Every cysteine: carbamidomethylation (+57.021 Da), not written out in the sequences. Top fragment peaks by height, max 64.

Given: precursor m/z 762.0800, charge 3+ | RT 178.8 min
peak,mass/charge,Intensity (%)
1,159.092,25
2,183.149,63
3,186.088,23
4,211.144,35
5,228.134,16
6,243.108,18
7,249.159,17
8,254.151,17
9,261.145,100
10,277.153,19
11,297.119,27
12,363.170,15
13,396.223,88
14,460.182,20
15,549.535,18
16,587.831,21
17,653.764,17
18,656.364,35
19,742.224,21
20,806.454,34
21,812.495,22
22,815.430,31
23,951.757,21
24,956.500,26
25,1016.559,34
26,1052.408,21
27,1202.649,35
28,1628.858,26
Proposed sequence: LYQFLHTLWLQNAPIGQLE, 0.90
Mods: none | Precursor mass error: +5.7 ppm | Matched intensity: 45% | Bond coverage: 5 of 18 | Organism: Caenorhabditis elegans | Neutral mass: 2283.218 Da | Order not shown by the fragments: L1-Y2, Q3-L8, L10-A13, P14-Q17, L18-E19
Matched peaks: immonium W 159.09 | a2 249.16 | y2 261.15 | b2 277.15 | NAPI internal 396.22 | y6 656.36 | b8 1016.56 | b9 1202.65 | b13 1628.86

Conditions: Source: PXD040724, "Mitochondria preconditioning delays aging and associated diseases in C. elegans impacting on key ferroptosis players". The sample was sourced from Caenorhabditis elegans. Sample details: material: whole worms; extract: tryptic digest of worm lysate. The enzyme used for digestion was trypsin. What were the spectra measured on? Q Exactive.